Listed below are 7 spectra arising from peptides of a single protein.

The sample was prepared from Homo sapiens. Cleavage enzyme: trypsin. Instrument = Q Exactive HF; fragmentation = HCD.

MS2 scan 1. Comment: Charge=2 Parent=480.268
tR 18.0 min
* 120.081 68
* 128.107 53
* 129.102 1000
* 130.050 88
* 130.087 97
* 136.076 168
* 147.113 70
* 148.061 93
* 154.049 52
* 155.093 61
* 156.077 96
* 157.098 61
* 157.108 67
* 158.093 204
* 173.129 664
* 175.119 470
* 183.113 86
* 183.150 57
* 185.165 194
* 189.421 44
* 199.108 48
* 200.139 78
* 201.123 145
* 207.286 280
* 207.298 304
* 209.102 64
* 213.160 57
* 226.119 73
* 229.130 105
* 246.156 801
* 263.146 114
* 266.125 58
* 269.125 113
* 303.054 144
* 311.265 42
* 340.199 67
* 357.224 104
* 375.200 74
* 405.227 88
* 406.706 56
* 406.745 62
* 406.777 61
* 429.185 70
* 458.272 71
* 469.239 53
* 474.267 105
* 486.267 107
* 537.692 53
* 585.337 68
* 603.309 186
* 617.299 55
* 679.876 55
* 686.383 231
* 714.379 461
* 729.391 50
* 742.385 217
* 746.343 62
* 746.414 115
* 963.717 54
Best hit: SLREVEAR (99%)
Peak assignments: {"175.12": "y(1)", "246.16": "y(2)", "375.20": "y(3)", "474.27": "y(4)", "603.31": "y(5)", "201.12": "b(2)", "357.22": "b(3)", "486.27": "b(4)", "585.34": "b(5)", "714.38": "b(6)", "157.11": "y(1)-H2O", "158.09": "y(1)-NH3", "229.13": "y(2)-NH3", "742.39": "y(6)-NH3", "183.11": "b(2)-H2O", "340.20": "b(3)-NH3", "469.24": "b(4)-NH3", "173.13": "a(2)", "458.27": "a(4)", "686.38": "a(6)"}

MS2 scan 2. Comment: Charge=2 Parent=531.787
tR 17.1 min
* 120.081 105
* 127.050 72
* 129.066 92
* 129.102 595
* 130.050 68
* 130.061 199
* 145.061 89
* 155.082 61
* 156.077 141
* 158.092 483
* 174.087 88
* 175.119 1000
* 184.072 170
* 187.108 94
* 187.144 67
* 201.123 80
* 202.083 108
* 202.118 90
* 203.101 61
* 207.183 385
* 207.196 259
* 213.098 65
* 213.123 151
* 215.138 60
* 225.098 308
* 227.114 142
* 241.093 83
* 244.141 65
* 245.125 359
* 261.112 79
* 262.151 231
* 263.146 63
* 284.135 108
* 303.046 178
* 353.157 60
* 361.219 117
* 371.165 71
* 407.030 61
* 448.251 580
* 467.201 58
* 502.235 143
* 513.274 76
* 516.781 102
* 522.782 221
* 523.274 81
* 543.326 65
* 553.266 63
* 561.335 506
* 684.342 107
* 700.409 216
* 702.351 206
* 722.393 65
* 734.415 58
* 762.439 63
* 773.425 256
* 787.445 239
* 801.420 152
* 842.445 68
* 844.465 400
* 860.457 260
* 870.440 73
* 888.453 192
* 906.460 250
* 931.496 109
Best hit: GGSGSRISVSR (99%)
Peak assignments: {"175.12": "y(1)", "262.15": "y(2)", "361.22": "y(3)", "448.25": "y(4)", "561.34": "y(5)", "202.08": "b(3)", "502.24": "b(6)", "702.35": "b(8)", "801.42": "b(9)", "888.45": "b(10)", "158.09": "y(1)-NH3", "244.14": "y(2)-H2O", "245.13": "y(2)-NH3", "543.33": "y(5)-H2O", "700.41": "y(6)-NH3", "787.45": "y(7)-NH3", "844.47": "y(8)-NH3", "931.50": "y(9)-NH3", "184.07": "b(3)-H2O", "241.09": "b(4)-H2O", "684.34": "b(8)-H2O", "870.44": "b(10)-H2O", "174.09": "a(3)", "773.43": "a(9)", "860.46": "a(10)", "522.78": "precursor-H2O^2", "523.27": "precursor-NH3^2", "127.05": "internal GS-H2O", "145.06": "internal GS", "187.11": "internal SV", "201.12": "internal IS"}

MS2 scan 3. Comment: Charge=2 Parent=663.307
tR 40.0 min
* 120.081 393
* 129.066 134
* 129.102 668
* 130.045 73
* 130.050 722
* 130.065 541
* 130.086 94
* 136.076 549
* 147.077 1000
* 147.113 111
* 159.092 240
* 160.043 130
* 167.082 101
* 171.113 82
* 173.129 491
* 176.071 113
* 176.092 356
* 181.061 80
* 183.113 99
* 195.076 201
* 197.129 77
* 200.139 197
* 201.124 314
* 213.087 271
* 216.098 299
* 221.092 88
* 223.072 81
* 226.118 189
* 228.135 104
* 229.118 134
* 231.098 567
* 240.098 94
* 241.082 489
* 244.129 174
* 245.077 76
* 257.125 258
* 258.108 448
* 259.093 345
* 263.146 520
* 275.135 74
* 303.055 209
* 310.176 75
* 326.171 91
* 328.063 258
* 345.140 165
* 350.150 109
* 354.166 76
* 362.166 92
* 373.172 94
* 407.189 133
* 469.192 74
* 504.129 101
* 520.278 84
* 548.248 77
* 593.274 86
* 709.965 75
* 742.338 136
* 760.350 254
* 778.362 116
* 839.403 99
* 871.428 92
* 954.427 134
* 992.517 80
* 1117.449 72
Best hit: EELDKYWSQQ (99%)
Peak assignments: {"147.08": "y(1)", "275.14": "y(2)", "362.17": "y(3)", "548.25": "y(4)", "839.40": "y(6)", "954.43": "y(7)", "259.09": "b(2)", "778.36": "b(6)", "129.07": "y(1)-H2O", "130.05": "y(1)-NH3", "257.13": "y(2)-H2O", "258.11": "y(2)-NH3", "345.14": "y(3)-NH3", "241.08": "b(2)-H2O", "354.17": "b(3)-H2O", "469.19": "b(4)-H2O", "760.35": "b(6)-H2O", "231.10": "a(2)", "201.12": "internal LD-CO", "216.10": "internal SQ", "229.12": "internal LD", "244.13": "internal DK", "350.15": "internal YW", "520.28": "internal LDKY", "593.27": "internal DKYW", "136.08": "imm(Y)", "159.09": "imm(W)"}

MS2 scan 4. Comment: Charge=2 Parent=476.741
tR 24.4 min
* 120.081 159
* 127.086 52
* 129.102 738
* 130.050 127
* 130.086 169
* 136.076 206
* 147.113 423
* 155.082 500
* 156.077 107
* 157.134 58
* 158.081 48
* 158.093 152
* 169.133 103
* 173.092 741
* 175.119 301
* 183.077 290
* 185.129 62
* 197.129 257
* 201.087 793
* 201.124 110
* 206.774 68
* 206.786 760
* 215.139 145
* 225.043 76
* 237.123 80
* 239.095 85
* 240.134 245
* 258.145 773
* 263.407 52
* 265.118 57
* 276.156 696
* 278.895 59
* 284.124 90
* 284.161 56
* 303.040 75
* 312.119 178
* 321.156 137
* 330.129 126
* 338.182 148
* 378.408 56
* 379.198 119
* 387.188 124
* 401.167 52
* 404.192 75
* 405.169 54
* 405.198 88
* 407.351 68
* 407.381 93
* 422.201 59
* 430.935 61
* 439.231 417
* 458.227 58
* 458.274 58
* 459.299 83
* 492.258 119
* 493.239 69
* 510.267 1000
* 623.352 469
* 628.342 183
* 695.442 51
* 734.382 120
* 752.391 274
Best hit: EAEIATYR (99%)
Peak assignments: {"175.12": "y(1)", "338.18": "y(2)", "439.23": "y(3)", "510.27": "y(4)", "623.35": "y(5)", "752.39": "y(6)", "201.09": "b(2)", "330.13": "b(3)", "158.09": "y(1)-NH3", "321.16": "y(2)-NH3", "422.20": "y(3)-NH3", "492.26": "y(4)-H2O", "493.24": "y(4)-NH3", "734.38": "y(6)-H2O", "183.08": "b(2)-H2O", "312.12": "b(3)-H2O", "173.09": "a(2)", "157.13": "internal IA-CO", "185.13": "internal IA", "237.12": "internal TY-CO", "265.12": "internal TY", "136.08": "imm(Y)"}

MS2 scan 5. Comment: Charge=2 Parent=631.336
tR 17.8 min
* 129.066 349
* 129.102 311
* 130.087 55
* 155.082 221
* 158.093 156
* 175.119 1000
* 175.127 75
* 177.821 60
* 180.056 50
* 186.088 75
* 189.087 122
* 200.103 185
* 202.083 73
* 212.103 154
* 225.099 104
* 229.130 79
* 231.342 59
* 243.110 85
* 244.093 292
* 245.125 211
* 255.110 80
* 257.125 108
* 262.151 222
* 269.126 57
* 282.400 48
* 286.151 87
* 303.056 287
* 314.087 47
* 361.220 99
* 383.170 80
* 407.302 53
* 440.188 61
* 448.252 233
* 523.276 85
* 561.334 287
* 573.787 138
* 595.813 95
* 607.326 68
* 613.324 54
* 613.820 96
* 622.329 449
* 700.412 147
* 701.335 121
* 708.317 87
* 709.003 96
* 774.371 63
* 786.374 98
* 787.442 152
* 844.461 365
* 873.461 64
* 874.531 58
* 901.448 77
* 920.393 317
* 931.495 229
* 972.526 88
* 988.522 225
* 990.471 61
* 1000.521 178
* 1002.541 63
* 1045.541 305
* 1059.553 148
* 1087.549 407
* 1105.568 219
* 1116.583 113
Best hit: AGAGGSGSRISVSR (99%)
Peak assignments: {"175.12": "y(1)", "262.15": "y(2)", "361.22": "y(3)", "448.25": "y(4)", "561.33": "y(5)", "595.81": "y(13)^2", "129.07": "b(2)", "200.10": "b(3)", "257.13": "b(4)", "701.34": "b(9)", "901.45": "b(11)", "1000.52": "b(12)", "1087.55": "b(13)", "158.09": "y(1)-NH3", "245.13": "y(2)-NH3", "700.41": "y(6)-NH3", "787.44": "y(7)-NH3", "844.46": "y(8)-NH3", "931.50": "y(9)-NH3", "988.52": "y(10)-NH3", "1045.54": "y(11)-NH3", "523.28": "y(11)-NH3^2", "1116.58": "y(12)-NH3", "383.17": "b(6)-H2O", "440.19": "b(7)-H2O", "229.13": "a(4)", "873.46": "a(11)", "972.53": "a(12)", "1059.55": "a(13)", "622.33": "precursor-H2O^2", "186.09": "internal GAG", "202.08": "internal GGS", "243.11": "internal GAGG"}

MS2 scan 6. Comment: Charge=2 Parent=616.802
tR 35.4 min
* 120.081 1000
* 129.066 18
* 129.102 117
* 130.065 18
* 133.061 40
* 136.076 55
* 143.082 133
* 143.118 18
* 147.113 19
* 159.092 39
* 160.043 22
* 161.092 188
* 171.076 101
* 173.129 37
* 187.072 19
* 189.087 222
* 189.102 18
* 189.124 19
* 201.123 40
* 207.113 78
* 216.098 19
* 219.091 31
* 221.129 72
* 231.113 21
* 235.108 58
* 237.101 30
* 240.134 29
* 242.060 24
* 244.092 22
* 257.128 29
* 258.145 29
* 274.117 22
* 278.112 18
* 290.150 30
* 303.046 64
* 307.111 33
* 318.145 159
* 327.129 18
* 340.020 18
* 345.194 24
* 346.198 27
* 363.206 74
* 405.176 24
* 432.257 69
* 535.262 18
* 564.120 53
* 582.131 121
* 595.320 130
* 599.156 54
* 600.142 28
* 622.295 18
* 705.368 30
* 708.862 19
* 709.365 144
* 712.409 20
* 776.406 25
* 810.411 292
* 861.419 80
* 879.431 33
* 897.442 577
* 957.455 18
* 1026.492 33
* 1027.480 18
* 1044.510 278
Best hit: STFSTNYRSLG (99%)
Peak assignments: {"189.12": "y(2)", "432.26": "y(4)", "595.32": "y(5)", "709.37": "y(6)", "810.41": "y(7)", "897.44": "y(8)", "1044.51": "y(9)", "189.09": "b(2)", "258.15": "y(3)-H2O", "879.43": "y(8)-H2O", "1026.49": "y(9)-H2O", "1027.48": "y(9)-NH3", "171.08": "b(2)-H2O", "318.15": "b(3)-H2O", "405.18": "b(4)-H2O", "161.09": "a(2)", "173.13": "internal SL-CO", "201.12": "internal SL", "207.11": "internal FS-CO", "216.10": "internal TN", "235.11": "internal FS", "278.11": "internal NY", "535.26": "internal TNYR", "120.08": "imm(F)", "136.08": "imm(Y)"}

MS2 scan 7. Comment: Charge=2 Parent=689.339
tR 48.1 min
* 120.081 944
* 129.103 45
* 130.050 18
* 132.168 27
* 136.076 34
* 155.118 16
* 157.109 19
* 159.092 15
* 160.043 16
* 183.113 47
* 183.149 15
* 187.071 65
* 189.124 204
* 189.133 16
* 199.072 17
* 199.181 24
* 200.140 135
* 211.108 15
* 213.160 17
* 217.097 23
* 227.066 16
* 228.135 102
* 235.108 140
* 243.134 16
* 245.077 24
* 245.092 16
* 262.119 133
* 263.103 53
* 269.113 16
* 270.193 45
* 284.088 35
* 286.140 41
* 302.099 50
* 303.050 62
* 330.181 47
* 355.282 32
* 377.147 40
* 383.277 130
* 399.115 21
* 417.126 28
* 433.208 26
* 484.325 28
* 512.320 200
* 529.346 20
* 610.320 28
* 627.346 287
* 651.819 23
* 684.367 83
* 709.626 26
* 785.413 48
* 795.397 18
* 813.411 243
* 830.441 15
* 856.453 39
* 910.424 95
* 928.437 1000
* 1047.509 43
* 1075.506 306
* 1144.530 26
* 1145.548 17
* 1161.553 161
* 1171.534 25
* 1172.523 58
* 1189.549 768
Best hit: RLLEDGEDFNLG (99%)
Peak assignments: {"189.12": "y(2)", "270.19": "b(2)", "383.28": "b(3)", "512.32": "b(4)", "627.35": "b(5)", "684.37": "b(6)", "813.41": "b(7)", "928.44": "b(8)", "1075.51": "b(9)", "1189.55": "b(10)", "651.82": "b(11)^2", "286.14": "y(3)-NH3", "433.21": "y(4)-NH3", "610.32": "b(5)-NH3", "795.40": "b(7)-H2O", "910.42": "b(8)-H2O", "1171.53": "b(10)-H2O", "1172.52": "b(10)-NH3", "355.28": "a(3)", "484.33": "a(4)", "785.41": "a(7)", "1047.51": "a(9)", "1161.55": "a(10)", "187.07": "internal GE", "200.14": "internal NL-CO", "227.07": "internal ED-H2O", "228.14": "internal NL", "235.11": "internal DF-CO", "243.13": "internal LE", "245.08": "internal ED", "262.12": "internal FN", "263.10": "internal DF", "284.09": "internal EDG-H2O", "302.10": "internal EDG", "377.15": "internal DFN", "417.13": "internal DGED", "120.08": "imm(F)"}

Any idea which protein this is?
Keratin, type I cytoskeletal 18 (KRT18, P05783).

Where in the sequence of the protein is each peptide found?
STFSTNYRSLG (7-17), AGAGGSGSRISVSR (37-50), GGSGSRISVSR (40-50), EELDKYWSQQ (265-274), SLREVEAR (323-330), EAEIATYR (374-381), RLLEDGEDFNLG (382-393).

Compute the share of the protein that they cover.
63 of 430 residues; coverage 15%.